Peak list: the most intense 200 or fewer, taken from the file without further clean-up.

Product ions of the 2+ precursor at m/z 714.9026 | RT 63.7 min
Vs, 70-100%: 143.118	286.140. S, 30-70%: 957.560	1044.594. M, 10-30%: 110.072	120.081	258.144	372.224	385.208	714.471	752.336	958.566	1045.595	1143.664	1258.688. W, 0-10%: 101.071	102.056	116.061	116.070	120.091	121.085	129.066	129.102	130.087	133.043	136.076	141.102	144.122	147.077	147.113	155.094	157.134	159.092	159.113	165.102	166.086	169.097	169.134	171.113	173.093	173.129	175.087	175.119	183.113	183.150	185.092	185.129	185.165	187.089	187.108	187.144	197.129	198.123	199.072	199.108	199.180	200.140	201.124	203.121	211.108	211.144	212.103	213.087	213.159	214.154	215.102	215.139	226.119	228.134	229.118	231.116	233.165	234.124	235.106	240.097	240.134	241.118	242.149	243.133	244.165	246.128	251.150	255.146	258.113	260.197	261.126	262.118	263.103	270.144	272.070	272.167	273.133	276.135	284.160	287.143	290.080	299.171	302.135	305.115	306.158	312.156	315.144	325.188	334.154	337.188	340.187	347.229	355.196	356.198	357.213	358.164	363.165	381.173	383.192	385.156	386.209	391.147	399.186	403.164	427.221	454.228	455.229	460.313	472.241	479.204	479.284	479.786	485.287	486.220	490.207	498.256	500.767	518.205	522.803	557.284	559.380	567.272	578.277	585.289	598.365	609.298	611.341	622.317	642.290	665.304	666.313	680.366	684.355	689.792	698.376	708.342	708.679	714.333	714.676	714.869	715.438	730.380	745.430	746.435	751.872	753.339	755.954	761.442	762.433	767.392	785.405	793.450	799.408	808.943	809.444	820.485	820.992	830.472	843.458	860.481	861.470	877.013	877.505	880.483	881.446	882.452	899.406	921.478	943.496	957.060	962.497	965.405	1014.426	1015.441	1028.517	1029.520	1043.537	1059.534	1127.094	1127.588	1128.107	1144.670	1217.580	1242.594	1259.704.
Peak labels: 147.11: y1 +K, 260.20: y2 +I, 347.23: y3 +S, 460.31: y4 +I, 559.38: y5 +V, 761.44: y7 +SD, 957.56: y9 +PV, 479.28: y9^2, 1044.59: y10 +S, 522.80: y10^2, 1143.66: y11 +V, 1258.69: y12 +D, 171.11: b1 +(cam)-L, 286.14: b2 +D, 385.21: b3 +V, 472.24: b4 +S, 129.10: y1-H2O, 130.09: y1-NH3, 454.23: b4-H2O, 143.12: a1, 258.14: a2, 357.21: a3, 159.11: VS-CO internal, 169.10: VS-H2O internal, 169.13: PV-CO internal, 173.13: IS-CO internal, 183.11: IS-H2O internal, 185.09: SP internal, 185.17: VI-CO internal, 187.11: VS internal, 197.13: PV internal, 201.12: IS internal, 213.16: VI internal, 215.10: DV internal, 284.16: VSP internal, 302.14: DVS internal, 399.19: DVSP internal, 498.26: PVSDV internal, 611.34: PVSDVI internal, 144.12: a1+i, 287.14: b2+i, 386.21: b3+i, 455.23: b4-H2O+i, 479.79: y9^2+i, 958.57: y9+i, 1045.60: y10+i, 1144.67: y11+i
Matches:
  (cam)-LDVSPVSDVISIK, 85%
  none of these, 15%
Modifications: carbamidomethylation on the N-terminus | Chemical formula: C63H109N15O22 | Matched intensity: 50% | Bonds covered: 10 of 12 | Protein: Electron transfer flavoprotein subunit alpha (PSYICH_LOCUS4205, A0A9P0CMN7) | Taxon: Psylliodes chrysocephalus | Residues whose order the peaks leave open: P5-V6, S7-D8

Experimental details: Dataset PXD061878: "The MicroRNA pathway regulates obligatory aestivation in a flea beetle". The biological source of the sample is Psylliodes chrysocephalus. Experimental condition: material: whole body, adult females (pool of 4). Digested with trypsin. The peptide ions were fragmented by HCD; the mass spectrometer was Q Exactive.